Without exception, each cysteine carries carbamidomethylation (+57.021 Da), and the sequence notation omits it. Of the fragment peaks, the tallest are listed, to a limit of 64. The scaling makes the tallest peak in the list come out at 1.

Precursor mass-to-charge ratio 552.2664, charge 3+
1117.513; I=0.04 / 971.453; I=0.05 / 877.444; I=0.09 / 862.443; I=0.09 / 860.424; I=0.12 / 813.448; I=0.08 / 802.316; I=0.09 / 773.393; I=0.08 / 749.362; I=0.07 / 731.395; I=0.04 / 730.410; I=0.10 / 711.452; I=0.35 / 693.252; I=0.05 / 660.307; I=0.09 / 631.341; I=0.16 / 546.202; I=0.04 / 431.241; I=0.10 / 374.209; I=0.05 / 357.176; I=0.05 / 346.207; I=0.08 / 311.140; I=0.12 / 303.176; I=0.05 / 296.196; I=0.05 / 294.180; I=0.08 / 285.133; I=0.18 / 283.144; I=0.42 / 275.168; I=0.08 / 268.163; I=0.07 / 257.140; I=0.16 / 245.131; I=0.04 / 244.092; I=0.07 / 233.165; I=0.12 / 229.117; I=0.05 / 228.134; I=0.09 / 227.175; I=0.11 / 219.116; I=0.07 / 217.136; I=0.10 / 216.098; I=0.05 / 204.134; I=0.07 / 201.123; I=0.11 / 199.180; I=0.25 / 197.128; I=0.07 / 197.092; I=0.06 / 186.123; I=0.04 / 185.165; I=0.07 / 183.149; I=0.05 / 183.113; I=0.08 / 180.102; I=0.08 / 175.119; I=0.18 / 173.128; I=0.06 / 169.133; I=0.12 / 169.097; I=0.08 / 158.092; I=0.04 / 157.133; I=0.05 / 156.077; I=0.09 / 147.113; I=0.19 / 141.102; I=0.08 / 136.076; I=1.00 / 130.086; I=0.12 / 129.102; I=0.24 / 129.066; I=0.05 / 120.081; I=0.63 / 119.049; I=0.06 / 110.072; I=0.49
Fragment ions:
147.113 y1 +K
294.180 y2 +F
431.241 y3 +H
660.307 y5 +ND
773.393 y6 +L
860.424 y7 +S
311.140 b2 +YF
129.102 y1-H2O
130.086 y1-NH3
971.453 y8-NH3
283.144 a2
173.128 SL-CO internal
183.113 SL-H2O internal
201.123 SL internal
216.098 QS internal
228.134 IN internal
244.092 NE internal
257.140 HF-CO internal
285.133 HF internal
357.176 INE internal
110.072 H immonium
120.081 F immonium
136.076 Y immonium
Suggested sequence: YFINEQSLNDHFK
Conf.: 99%
PTMs: none
Formula: C76H107N19O23
Mass error: -0.8 ppm
Intensity explained: 57%
Cleavages seen: 7 of 12
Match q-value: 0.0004

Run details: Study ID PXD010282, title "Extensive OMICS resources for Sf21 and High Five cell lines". Organisms in this study: Spodoptera frugiperda and Trichoplusia ni. The sample: strain: Sf21; material: cells; extract: tryptic peptides, high pH reversed-phase prefractionated; method: MaxQuant Andromeda peak list, HCD FTMS. The proteins underwent trypsin digestion. The software merged each recognised isotope cluster into one peak at charge 1.